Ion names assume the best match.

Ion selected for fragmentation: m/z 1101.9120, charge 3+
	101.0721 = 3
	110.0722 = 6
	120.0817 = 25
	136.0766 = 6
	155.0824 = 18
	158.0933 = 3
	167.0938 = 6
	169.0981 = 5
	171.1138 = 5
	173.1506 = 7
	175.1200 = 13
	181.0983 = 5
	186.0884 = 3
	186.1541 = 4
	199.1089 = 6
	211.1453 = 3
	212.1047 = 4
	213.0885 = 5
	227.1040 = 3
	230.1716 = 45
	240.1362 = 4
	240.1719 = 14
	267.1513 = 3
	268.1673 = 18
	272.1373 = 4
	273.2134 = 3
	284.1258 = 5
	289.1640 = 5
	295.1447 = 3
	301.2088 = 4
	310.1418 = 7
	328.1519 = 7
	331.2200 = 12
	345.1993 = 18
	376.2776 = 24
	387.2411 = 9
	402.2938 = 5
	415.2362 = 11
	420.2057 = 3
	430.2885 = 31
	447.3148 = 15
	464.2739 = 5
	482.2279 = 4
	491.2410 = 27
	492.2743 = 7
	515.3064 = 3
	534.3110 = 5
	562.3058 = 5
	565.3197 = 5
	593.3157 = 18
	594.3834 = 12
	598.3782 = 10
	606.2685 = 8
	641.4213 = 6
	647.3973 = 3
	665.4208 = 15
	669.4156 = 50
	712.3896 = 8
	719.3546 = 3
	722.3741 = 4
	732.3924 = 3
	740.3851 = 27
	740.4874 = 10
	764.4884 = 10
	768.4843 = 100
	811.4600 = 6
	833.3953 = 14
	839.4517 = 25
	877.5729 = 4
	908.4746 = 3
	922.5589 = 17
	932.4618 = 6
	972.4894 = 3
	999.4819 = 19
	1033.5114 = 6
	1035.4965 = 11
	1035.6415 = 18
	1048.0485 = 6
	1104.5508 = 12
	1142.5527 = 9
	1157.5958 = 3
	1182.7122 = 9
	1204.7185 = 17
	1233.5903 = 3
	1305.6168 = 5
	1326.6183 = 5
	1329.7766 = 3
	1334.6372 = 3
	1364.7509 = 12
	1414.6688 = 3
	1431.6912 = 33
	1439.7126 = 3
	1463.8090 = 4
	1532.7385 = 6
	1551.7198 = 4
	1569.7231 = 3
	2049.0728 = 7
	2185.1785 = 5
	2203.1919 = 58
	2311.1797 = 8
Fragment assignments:
- y1, 175.1200
- y2, 289.1640
- y3, 420.2057
- y4, 491.2410
- y5, 606.2685
- y6, 719.3546
- y7, 833.3953
- y8, 932.4618
- y9, 1033.5114
- y10, 1104.5508
- y11, 1233.5903
- y12, 1334.6372
- y13, 1431.6912
- y14, 1532.7385
- b1, 331.2200
- b2, 430.2885
- b4, 598.3782
- b5, 669.4156
- b6, 768.4843
- b8, 922.5589
- b9, 1035.6415
- b10, 1182.7122
- b11, 1329.7766
- y1-NH3, 158.0933
- y2-NH3, 272.1373
- y13-NH3, 1414.6688
- a2, 402.2938
- a5, 641.4213
- a6, 740.4874
- internal PAA, 240.1362
- internal VPA, 268.1673
- internal PTE-H2O, 310.1418
- internal PTE, 328.1519
- internal PGIF, 415.2362
- internal PGIFF, 562.3058
- imm Q, 101.0721
- imm F, 120.0817
- intact tag, 230.1716
Likeliest peptide: [TMT6plex]-TVPAAVPGIFFLSGGQTPTEATVNLDAMNR, 99%
Modified residues: a TMT 6/10/11-plex tag on the N-terminus | Monoisotopic mass: 3302.7172 Da | Intensity explained: 51% | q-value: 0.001 | Protein: Probable fructose-bisphosphate aldolase class 1 (fbaB, Q0K4J5) | Residues: 249-278 | Species: Cupriavidus necator | Order not shown by the fragments: P3-A4, P7-G8, L12-Q16

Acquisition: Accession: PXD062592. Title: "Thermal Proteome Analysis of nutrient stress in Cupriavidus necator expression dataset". Sample origin: Cupriavidus necator H16. Recorded for this sample: strain: H16; material: cells. Proteins were digested with trypsin. For these measurements the instrument was Q Exactive. Charge deconvolution was applied to those fragments whose charge was readable.